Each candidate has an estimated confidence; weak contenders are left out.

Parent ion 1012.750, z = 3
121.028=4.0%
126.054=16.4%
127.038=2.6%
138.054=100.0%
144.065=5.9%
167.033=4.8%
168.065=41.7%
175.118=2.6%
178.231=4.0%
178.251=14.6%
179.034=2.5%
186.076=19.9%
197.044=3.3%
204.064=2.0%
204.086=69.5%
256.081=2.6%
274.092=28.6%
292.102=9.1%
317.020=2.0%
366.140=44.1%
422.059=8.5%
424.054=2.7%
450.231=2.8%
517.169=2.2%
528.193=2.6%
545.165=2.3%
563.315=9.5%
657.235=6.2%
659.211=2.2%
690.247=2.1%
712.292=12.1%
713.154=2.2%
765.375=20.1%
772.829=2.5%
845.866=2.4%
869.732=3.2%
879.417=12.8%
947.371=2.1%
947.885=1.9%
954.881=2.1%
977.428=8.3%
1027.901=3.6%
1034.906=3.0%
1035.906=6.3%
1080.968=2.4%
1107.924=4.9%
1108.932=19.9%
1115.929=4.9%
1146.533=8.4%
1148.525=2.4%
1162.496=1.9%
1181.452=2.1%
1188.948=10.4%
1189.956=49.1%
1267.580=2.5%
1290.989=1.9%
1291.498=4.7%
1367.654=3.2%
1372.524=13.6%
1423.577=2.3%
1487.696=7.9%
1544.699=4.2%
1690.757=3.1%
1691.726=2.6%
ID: unidentified

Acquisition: Source organism: Homo sapiens. The sample: material: blood plasma, purified IgG; clinical group: benign prostatic hyperplasia; extract: HILIC N-glycopeptide enrichment. The proteins underwent trypsin digestion. Fragmentation was carried out by HCD, with Orbitrap Fusion Lumos as the instrument.